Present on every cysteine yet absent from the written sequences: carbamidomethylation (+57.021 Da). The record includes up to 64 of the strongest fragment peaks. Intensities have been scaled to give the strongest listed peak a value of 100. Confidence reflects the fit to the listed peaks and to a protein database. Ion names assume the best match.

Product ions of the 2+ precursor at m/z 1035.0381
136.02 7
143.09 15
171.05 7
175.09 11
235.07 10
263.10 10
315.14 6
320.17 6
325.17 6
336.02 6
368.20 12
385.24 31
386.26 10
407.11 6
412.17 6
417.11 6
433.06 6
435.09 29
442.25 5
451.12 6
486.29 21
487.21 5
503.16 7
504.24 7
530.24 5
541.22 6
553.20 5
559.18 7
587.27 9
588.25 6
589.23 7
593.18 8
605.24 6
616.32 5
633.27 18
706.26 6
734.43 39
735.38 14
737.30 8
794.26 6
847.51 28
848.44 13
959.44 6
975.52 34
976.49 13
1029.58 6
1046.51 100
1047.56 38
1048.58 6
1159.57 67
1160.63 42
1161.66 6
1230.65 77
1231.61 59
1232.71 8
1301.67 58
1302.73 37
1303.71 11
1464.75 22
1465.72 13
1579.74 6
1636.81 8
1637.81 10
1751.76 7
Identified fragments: y9+ 1046.51; y11+ 1230.65; y10+ 1159.57; y11+ iso1 1231.61; y12+ 1301.67; y10+ iso1 1160.63; y6+ 734.43; y9+ iso1 1047.56; y12+ iso1 1302.73; y8+ 975.52; y3+ 385.24; y7+ 847.51; y13+ 1464.75; y4+ 486.29; y5+ 633.27; a2+ 143.09; y6+ iso1 735.38; y7+ iso1 848.44; y8+ iso1 976.49; y13+ iso1 1465.72; y3-NH3+ 368.20; y1+ 175.09; y3+ iso1 386.26; b6-H2O+ 587.27; y15+ 1636.81; y16+ 1751.76; imm Y 136.02; b2+ 171.05; y14+ 1579.74; b6+ 605.24; y9-NH3+ 1029.58; b4+ 433.06; y4+ iso1 487.21; y5-NH3+ 616.32
Peptide call: GLFN[Deamidated]GDYAALAQLTFTPIR
Match confidence: 90%
Also possible: none close
PTMs: deamidation on N4 | Molecular formula: C96H145N23O28 | Monoisotopic mass: 2068.0629 Da | Mass error: -0.6 ppm | Explained intensity: 79% | Cleavages seen: 16 of 18 | From protein: Carbohydrate-selective porin OprB (Tery_1234, Q116J0) | Location: 421-439 | Taxon: Trichodesmium erythraeum | Stretches of unproven order: G1-L2, P17-I18

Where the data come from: The sample analysed here came from Trichodesmium erythraeum IMS101. Digestion protease: trypsin. Spectra from Orbitrap Fusion. Fragment tolerance: 0.5 m/z.